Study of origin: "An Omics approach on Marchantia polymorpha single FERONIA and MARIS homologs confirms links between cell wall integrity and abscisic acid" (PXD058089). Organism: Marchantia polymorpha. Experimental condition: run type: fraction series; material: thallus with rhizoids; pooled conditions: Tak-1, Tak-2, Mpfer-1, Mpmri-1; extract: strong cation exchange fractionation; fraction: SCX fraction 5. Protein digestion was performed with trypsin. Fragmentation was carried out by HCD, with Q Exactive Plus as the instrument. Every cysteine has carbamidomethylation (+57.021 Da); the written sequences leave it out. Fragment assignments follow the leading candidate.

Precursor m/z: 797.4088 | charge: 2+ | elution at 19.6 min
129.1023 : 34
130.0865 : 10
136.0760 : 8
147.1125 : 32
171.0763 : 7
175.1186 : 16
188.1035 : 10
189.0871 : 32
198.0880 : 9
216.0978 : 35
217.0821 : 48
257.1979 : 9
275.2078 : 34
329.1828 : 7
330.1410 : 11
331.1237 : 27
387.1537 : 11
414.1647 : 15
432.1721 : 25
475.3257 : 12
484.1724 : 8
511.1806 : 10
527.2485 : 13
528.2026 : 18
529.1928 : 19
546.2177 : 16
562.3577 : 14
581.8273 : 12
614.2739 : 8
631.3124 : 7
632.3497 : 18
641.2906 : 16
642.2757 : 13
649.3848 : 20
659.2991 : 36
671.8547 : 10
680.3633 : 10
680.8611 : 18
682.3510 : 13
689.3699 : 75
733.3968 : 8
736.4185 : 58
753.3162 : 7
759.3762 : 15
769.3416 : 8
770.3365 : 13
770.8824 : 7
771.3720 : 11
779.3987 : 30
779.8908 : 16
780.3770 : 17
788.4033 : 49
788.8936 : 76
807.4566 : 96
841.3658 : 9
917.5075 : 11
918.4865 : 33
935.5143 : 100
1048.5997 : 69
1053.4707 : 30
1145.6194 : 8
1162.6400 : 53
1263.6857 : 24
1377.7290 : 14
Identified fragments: y1-H2O (129.1023), y1-NH3 (130.0865), y1 (147.1125), int. NT-CO (188.1035), a2 (189.0871), int. NT-H2O (198.0880), int. NT (216.0978), b2 (217.0821), y2-H2O (257.1979), y2 (275.2078), int. TNL (329.1828), int. NTN (330.1410), b3 (331.1237), b4-H2O (414.1647), b4 (432.1721), y4 (475.3257), b5-H2O (528.2026), b5-NH3 (529.1928), b5 (546.2177), y5 (562.3577), y11++ (581.8273), y12++ (632.3497), b6-H2O (641.2906), b6-NH3 (642.2757), y6 (649.3848), b6 (659.2991), y13-H2O++ (680.3633), y13-NH3++ (680.8611), y13++ (689.3699), y7 (736.4185), b7-H2O (769.3416), b7-NH3 (770.3365), parent-H2O++ (788.4033), parent-NH3++ (788.8936), y8 (807.4566), b8-NH3 (841.3658), y9-H2O (917.5075), y9-NH3 (918.4865), y9 (935.5143), y10 (1048.5997), y11-NH3 (1145.6194), y11 (1162.6400), y12 (1263.6857), y13 (1377.7290)
Interpretation: SENTNLQASSSTVKK, probability 0.99
Chemical formula: C64H112N20O27; Monoisotopic mass: 1592.8006 Da; Error: +1.5 ppm; Share of listed intensity explained: 83%; Bonds covered: 12 of 14; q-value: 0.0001; Observed mass: 1592.803 Da; Residues the ladder does not order: S1-E2, T12-V13